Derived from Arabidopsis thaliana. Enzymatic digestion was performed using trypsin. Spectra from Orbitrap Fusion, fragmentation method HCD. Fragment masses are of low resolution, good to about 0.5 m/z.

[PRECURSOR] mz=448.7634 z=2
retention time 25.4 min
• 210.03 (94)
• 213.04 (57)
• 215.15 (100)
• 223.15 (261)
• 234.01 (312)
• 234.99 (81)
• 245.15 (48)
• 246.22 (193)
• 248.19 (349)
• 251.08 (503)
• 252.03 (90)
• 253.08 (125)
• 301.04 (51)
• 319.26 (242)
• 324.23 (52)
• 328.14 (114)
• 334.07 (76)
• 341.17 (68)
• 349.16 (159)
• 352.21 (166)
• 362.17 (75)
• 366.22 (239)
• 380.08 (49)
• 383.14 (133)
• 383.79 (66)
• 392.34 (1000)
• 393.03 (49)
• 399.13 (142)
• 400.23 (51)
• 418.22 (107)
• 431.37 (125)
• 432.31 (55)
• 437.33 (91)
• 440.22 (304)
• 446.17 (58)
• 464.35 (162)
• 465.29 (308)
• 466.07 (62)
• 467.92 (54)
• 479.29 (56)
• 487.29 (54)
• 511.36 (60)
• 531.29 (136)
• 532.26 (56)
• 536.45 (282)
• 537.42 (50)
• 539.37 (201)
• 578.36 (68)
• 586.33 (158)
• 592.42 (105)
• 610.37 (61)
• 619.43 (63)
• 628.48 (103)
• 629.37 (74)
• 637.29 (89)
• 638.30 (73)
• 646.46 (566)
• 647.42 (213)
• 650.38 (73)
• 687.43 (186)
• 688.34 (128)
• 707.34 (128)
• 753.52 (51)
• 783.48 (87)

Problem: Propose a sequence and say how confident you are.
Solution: LHDVIATK [secure, 99%]

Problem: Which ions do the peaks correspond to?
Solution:
  223.15 a2
  248.19 y2
  251.08 b2
  319.26 y3
  366.22 b3
  392.34 y7^2+
  437.33 a4
  440.22 parent-H2O^2+
  465.29 b4
  531.29 y5
  532.26 y5 13C
  578.36 b5
  646.46 y6
  647.42 y6 13C
  783.48 y7

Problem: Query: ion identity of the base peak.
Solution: The signal at m/z 392.34 corresponds to y7^2+, namely the last 7 residues (HDVIATK), charge 2+.

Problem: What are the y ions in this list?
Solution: y2, y3, y5, y6 and y7.

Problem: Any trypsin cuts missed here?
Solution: None.